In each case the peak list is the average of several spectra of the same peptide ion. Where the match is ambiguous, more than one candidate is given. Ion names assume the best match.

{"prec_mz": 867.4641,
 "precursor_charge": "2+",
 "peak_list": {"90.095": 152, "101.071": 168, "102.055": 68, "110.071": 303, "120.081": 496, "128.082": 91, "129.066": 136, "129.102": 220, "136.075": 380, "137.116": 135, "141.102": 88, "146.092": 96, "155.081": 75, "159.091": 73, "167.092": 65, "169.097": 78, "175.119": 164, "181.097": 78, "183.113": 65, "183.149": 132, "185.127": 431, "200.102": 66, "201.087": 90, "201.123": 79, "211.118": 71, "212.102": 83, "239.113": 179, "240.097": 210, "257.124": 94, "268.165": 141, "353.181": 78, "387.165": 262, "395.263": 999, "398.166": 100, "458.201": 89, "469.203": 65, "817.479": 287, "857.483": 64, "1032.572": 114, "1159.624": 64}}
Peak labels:
| m/z | ion |
|---|---|
| 185.127 | y1 |
| 395.263 | y3 |
| 817.479 | y7 |
| 1032.572 | y9 |
| 257.124 | b2 |
| 239.113 | b2-H2O |
| 240.097 | b2-NH3 |
| 387.165 | b3-NH3 |
| 458.201 | b4-NH3 |
| 101.071 | a1 |
| 183.113 | int VT-H2O |
| 200.102 | int AQ |
| 201.123 | int VT |
| 212.102 | int NP |
| 120.081 | immonium F |
Best match: QQFAQVTNPPIDPLR(+10)
Confidence: 0.90
Modified residues: a heavy SILAC label on R15
Elemental formula: C71[13C]6H122N18[15N]4O23
Calculated mass: 1732.9136 Da
Intensity explained: 55%
Source protein: Glutamate synthase [NADPH] large chain (gltB, P09831)
Position in protein: 508-522
Residues whose order the peaks leave open: F3-V6, T7-N8, P9-D12, P13-L14

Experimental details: Derived from Escherichia coli. Fragmentation by HCD.